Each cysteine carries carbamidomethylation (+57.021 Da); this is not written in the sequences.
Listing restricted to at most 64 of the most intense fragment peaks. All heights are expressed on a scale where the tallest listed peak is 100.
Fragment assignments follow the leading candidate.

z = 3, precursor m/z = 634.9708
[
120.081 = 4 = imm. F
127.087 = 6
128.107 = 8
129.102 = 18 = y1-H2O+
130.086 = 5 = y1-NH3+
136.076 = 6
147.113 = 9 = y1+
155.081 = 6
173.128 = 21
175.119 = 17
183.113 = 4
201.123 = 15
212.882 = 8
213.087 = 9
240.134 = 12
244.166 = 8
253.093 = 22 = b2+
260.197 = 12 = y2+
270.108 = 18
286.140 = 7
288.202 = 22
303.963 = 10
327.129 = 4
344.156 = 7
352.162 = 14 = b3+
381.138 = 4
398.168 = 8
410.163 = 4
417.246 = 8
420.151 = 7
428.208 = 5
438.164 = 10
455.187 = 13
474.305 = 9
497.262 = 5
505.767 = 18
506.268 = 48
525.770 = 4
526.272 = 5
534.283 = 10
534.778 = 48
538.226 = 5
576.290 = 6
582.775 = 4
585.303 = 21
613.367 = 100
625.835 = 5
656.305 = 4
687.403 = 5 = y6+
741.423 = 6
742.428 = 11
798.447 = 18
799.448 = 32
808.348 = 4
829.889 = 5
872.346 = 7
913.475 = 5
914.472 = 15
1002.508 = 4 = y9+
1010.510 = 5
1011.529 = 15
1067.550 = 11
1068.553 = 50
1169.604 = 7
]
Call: DHVFLCEGEEPKSDLK
ID confidence: 0.90
Monoisotopic mass: 1901.8829 Da
Precursor mass error: +4.0 ppm
Share of listed intensity explained: 11%
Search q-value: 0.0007
From protein: Jupiter microtubule associated homolog 2 (JPT2, Q9H910)
Taxon: Homo sapiens
Neutral mass: 1901.891 Da
Residues the ladder does not order: D1-H2, F4-E7, G8-E10, P11-D14

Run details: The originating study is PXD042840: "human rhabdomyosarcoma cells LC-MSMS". The biological material was derived from Homo sapiens. Conditions of this sample: strain: RD cell line; EV-A71 strain H; material: cells; medium: DMEM with 2% FBS; treatment: EV-A71 infection + vehicle (PBS); dose: MOI 0.01; time: 24 h. Digestion was done with trypsin. Acquisition: HCD on Q Exactive HF.